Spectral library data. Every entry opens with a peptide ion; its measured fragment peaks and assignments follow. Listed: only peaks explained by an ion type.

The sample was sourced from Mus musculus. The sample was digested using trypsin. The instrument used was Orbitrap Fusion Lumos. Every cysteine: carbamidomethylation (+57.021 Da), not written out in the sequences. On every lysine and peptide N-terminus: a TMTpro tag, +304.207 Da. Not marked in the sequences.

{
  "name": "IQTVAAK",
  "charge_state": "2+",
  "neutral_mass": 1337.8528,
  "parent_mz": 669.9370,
  "peaks": [[418.30,100,"b1"],[593.40,87,"y3"],[647.41,76,"b3"],[305.22,69,"whole tag"],[546.36,66,"b2"],[451.32,64,"y1"],[390.31,60,"a1"],[817.51,60,"b5"],[522.36,58,"y2"],[746.48,54,"b4"],[692.47,38,"y4"],[888.55,34,"b6"],[921.57,32,"y6"],[793.52,32,"y5"],[718.48,19,"a4"],[728.47,19,"b4-H2O"],[904.55,17,"y6-NH3"],[629.40,16,"b3-H2O"],[619.41,10,"a3"],[789.52,7,"a5"],[518.37,6,"a2"],[230.12,6,"internal QT"],[212.11,6,"internal QT-H2O"],[101.07,5,"Imm-Q"],[775.50,5,"y5-H2O"],[799.51,5,"b5-H2O"]]
}
Confidence: 99%

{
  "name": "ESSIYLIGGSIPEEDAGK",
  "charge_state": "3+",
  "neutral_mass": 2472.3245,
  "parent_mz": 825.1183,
  "peaks": [[884.47,100,"b5"],[721.41,88,"b4"],[136.08,66,"Imm-Y"],[997.56,56,"b6"],[1049.55,47,"y7"],[508.34,34,"y2"],[579.38,23,"y3"],[608.32,21,"b3"],[451.32,19,"y1"],[694.41,17,"y4"],[227.10,17,"internal PE"],[823.45,16,"y5"],[199.11,15,"internal PE-CO"],[305.21,9,"whole tag"],[1110.64,9,"b7"],[590.31,9,"b3-H2O"],[434.26,8,"b1"],[356.15,8,"internal PEE"],[952.49,8,"y6"],[525.28,7,"y7++"],[703.40,7,"b4-H2O"],[1293.71,6,"b10-H2O"],[471.17,6,"internal PEED"],[805.44,4,"y5-H2O"],[249.16,4,"internal IY-CO"],[521.29,3,"b2"],[277.15,3,"internal IY"]]
}
Confidence: 99%